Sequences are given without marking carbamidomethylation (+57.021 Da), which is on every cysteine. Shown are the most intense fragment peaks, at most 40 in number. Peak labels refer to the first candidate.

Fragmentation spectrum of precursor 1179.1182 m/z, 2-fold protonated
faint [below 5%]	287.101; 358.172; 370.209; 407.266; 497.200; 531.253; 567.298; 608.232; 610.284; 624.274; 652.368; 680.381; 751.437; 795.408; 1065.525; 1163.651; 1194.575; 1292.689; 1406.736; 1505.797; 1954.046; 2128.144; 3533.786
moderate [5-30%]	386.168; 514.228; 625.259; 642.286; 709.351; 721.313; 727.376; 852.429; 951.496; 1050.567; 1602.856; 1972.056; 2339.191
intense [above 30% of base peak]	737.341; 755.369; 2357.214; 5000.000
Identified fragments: 407.266 y_3 +FIK, 567.298 y_4 +C, 680.381 y_5 +L, 795.408 y_6 +D, 1050.567 y_9 +VVG, 1163.651 y_10 +L, 1292.689 y_11 +E, 1602.856 y_14 +PVN, 1972.056 y_17 +QQI, 2128.144 y_19 +GV, 287.101 b_3 +DNG, 386.168 b_4 +V, 514.228 b_5 +Q, 642.286 b_6 +Q, 755.369 b_7 +I, 852.429 b_8 +P, 951.496 b_9 +V, 1065.525 b_10 +N, 1194.575 b_11 +E, 1406.736 b_13 +LV, 1505.797 b_14 +V, 1954.046 y_17-H2O, 497.200 b_5-NH3, 624.274 b_6-H2O, 625.259 b_6-NH3, 358.172 a_4, 727.376 a_7, 2357.214 p, 370.209 int QQI, 652.368 int PVNELV
Putative peptide: DNGVQQIPVNELVVGDLCFIK - confident, 99%
PTMs: only the fixed ones; Error: +5.2 ppm; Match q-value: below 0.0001; Residues whose order the peaks leave open: D1-N2, F19-K21

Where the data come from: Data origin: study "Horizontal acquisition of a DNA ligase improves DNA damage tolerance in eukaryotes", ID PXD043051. Biological source: Adineta vaga. Experimental condition: material: whole animal soluble protein extract. The protein sample was treated with trypsin for digestion. Spectra from timsTOF Pro.